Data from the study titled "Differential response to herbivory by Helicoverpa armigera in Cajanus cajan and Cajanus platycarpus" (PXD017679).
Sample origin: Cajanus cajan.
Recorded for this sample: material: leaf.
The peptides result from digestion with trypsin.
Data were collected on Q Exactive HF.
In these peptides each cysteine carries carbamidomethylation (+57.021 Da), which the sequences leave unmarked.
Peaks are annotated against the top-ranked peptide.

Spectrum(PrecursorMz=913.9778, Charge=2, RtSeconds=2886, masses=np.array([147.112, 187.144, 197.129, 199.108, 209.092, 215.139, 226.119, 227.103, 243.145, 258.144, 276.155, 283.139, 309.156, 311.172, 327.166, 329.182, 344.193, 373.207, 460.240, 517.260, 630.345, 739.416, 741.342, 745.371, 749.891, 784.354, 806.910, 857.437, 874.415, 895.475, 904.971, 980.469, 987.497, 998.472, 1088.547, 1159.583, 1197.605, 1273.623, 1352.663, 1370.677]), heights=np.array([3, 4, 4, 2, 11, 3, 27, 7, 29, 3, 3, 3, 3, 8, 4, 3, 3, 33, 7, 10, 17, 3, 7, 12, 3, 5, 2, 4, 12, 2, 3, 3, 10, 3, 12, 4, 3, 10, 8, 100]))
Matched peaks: {"147.112": "y1 +K", "276.155": "y2 +E", "373.207": "y3 +P", "460.240": "y4 +S", "517.260": "y5 +G", "630.345": "y6 +I", "745.371": "y7 +D", "874.415": "y8 +E", "987.497": "y9 +I", "1088.547": "y10 +T", "1159.583": "y11 +A", "1273.623": "y12 +N", "1370.677": "y13 +P", "749.891": "y14++ +K", "806.910": "y15++ +N", "857.437": "y16++ +T", "215.139": "b2 +LT", "329.182": "b3 +N", "1197.605": "b11", "258.144": "y2-H2O", "1352.663": "y13-H2O", "197.129": "b2-H2O", "311.172": "b3-H2O", "187.144": "a2", "904.971": "p-H2O++", "199.108": "internal PE-CO", "209.092": "internal PE-H2O", "227.103": "internal PE", "243.145": "internal NK", "283.139": "internal PNA", "344.193": "internal TNK"}
Sequences that fit:
  LTNKPNATIEDIGSPEK	near certain, 99%
Mods: none
Formula: C78H131N21O29
Calculated mass: 1825.9422 Da
Matched intensity: 85%
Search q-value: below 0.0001
Organism: Cajanus cajan
Observed mass: 1825.941 Da
Order not shown by the fragments: none